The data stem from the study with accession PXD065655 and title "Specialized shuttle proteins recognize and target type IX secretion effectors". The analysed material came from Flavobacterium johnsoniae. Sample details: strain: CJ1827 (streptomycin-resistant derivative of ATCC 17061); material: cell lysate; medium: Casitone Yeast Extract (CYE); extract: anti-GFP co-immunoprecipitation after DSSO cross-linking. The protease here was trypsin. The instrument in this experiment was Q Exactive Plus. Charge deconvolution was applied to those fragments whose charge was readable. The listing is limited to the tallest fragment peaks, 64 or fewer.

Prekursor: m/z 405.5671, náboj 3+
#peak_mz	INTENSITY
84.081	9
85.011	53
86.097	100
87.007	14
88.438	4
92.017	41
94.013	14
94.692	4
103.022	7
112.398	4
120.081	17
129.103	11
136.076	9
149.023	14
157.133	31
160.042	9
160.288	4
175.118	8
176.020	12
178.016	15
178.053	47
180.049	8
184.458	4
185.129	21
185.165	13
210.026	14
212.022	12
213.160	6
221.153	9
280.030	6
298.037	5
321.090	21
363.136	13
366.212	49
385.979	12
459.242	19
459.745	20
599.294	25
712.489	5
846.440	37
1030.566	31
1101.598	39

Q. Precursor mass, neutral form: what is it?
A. The expression (m/z − 1.00728) × 3 evaluates to 1213.679 Da.

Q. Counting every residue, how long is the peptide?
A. 11 residues long.

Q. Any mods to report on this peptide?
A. The answer is yes: deamidation on N5.

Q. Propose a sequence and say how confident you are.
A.
* IAIAN(deam)SEALRR: very high

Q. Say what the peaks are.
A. 175.118 is y1; 366.212 is y6²⁺; 846.440 is y7; 459.242 is y8²⁺; 1030.566 is y9; 1101.598 is y10; 185.129 is b2; 157.133 is a2; 86.097 is L/I immonium; 459.745 is y8²⁺ M+1

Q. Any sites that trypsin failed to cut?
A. n = 1; after R10.

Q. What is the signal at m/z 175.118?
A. m/z 175.118 is due to y1, that is, the last residue (R), charge 1+.

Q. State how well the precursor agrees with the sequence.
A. The calculated m/z is 405.5666, so the error is +1.3 ppm.